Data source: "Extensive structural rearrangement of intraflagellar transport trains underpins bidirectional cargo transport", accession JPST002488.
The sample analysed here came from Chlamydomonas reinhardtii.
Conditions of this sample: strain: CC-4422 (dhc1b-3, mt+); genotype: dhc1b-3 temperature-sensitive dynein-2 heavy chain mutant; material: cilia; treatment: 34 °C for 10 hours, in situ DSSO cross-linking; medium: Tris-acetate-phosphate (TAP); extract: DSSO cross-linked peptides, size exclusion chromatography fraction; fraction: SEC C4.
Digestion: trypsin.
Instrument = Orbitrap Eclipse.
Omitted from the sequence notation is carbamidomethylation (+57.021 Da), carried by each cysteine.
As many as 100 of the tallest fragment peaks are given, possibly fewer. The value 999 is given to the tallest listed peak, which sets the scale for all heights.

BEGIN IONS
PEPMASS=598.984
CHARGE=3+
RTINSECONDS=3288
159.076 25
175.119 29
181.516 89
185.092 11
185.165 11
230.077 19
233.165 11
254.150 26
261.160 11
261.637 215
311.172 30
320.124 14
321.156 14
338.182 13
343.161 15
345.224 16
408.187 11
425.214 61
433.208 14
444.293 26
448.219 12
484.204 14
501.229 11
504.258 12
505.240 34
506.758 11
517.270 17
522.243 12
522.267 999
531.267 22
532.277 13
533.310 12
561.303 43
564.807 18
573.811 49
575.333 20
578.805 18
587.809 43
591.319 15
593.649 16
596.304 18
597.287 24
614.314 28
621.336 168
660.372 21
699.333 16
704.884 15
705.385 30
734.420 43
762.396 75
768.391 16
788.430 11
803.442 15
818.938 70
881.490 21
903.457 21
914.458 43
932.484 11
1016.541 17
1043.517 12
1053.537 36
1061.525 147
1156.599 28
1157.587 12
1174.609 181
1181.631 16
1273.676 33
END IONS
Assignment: GTLDNIKGDFLVPSYR
Conf.: secure, 99%
Mods: none; Chemical formula: C81H127N21O25; Theoretical neutral mass: 1793.9312 Da; Matched intensity: 84%; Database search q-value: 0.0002; Order not fixed by the main ion series: G1-T2, G8-D9
Interpreted peaks: b(2) at 159.076, y(1) at 175.119, internal PS at 185.092, internal DN at 230.077, internal FL-CO at 233.165, b(3)-H2O at 254.150, internal FL at 261.160, y(4)++ at 261.637, y(5)++ at 311.172, internal GDF at 320.124, y(2)-NH3 at 321.156, y(2) at 338.182, internal LDN at 343.161, y(3)-NH3 at 408.187, y(3) at 425.214, internal GDFL at 433.208, internal KGDF at 448.219, b(5)-NH3 at 484.204, b(5) at 501.229, y(4)-H2O at 504.258, y(4)-NH3 at 505.240, y(4) at 522.267, b(10)++ at 531.267, b(11)-H2O++ at 578.805, b(11)++ at 587.809, y(10)++ at 591.319, b(6)-H2O at 596.304, b(6)-NH3 at 597.287, b(6) at 614.314, y(5) at 621.336, y(12)++ at 704.884, y(6) at 734.420, y(13)++ at 762.396, y(14)++ at 818.938, y(7) at 881.490, b(9) at 914.458, b(10)-H2O at 1043.517, y(9) at 1053.537, b(10) at 1061.525, b(11)-H2O at 1156.599, b(11)-NH3 at 1157.587, b(11) at 1174.609, y(10) at 1181.631, b(12) at 1273.676